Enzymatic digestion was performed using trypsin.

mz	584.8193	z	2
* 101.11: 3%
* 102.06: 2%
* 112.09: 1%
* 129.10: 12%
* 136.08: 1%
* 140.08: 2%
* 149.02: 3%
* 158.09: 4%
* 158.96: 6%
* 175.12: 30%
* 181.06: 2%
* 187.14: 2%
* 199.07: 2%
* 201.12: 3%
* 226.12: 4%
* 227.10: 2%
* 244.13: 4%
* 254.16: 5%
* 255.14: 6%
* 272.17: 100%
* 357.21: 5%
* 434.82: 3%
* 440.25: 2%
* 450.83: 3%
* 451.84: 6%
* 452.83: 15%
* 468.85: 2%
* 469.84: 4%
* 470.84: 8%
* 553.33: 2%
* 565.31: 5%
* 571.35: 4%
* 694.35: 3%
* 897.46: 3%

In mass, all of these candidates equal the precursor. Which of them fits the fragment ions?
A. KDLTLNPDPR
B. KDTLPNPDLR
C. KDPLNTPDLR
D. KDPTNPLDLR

A, namely KDLTLNPDPR.

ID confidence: 0.99
Fragment assignments:
272.17 → y2
175.12 → y1
255.14 → y2-NH3
357.21 → b3
254.16 → y2-H2O
244.13 → b2
226.12 → b2-H2O
571.35 → b5
158.09 → y1-NH3
694.35 → y6-NH3
897.46 → b8
101.11 → a1
227.10 → b2-NH3
440.25 → b4-H2O
553.33 → b5-H2O
112.09 → immonium R-NH3